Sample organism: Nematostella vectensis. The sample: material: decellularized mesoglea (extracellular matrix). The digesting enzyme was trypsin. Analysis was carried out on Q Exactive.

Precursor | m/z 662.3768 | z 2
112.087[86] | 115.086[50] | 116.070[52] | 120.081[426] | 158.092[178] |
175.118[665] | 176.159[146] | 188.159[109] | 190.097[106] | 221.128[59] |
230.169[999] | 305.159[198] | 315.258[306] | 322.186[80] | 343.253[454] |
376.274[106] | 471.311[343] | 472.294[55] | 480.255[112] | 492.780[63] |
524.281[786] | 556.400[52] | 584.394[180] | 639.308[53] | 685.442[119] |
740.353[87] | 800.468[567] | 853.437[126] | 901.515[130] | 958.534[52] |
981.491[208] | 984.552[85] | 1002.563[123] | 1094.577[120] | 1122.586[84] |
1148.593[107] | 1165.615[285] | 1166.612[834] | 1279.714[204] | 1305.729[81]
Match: [TMT6plex]-LQLTDTTFR
Probability correct: 0.99
Modified residues: a TMT 6/10/11-plex tag on the N-terminus; Intensity explained: 70%; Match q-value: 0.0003; Protein match: Pyruvate carboxylase (NEMVEDRAFT_v1g159334, A7RIZ0); Location: 521-529; Taxon: Nematostella vectensis
Peaks accounted for: 112.087 imm R-NH3, 120.081 imm F, 158.092 y1-NH3, 175.118 y1, 230.169 intact tag, 305.159 y2-NH3, 315.258 a1, 322.186 y2, 343.253 b1, 471.311 b2, 524.281 y4, 556.400 a3, 584.394 b3, 639.308 y5, 685.442 b4, 740.353 y6, 800.468 b5, 853.437 y7, 901.515 b6, 981.491 y8, 984.552 b7-H2O, 1002.563 b7